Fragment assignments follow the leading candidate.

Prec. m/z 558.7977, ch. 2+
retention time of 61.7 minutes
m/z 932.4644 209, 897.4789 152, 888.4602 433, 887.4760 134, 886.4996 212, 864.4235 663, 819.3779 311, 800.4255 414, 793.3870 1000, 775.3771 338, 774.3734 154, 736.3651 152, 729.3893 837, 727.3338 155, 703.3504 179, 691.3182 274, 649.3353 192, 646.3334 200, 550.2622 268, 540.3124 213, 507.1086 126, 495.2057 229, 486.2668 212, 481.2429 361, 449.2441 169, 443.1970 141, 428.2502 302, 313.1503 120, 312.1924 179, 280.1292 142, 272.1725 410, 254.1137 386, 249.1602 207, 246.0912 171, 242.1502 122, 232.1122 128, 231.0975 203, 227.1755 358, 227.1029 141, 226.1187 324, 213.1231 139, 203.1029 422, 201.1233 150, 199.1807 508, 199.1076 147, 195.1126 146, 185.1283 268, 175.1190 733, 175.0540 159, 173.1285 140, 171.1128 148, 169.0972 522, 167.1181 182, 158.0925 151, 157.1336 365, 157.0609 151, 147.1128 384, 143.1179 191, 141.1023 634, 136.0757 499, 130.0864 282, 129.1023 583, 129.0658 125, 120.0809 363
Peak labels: 175.1190 y1 +R; 691.3182 y5; 819.3779 y6 +Q; 932.4644 y7 +I; 185.1283 b2 +AL; 158.0925 y1-NH3; 167.1181 b2-H2O; 157.1336 a2
Leading candidate: ALIQC(+57.02)DQLR
How sure: 0.75
Other possibilities: none
Observed mass: 1115.581 Da

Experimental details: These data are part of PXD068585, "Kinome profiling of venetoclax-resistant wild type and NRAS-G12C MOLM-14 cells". The sample derives from Homo sapiens. Sample conditions: strain: MOLM-14; material: cells; genotype: NRAS G12C; extract: multiplexed kinase inhibitor bead enrichment. Proteins were subjected to digestion with trypsin. Acquired on Q Exactive HF with HCD.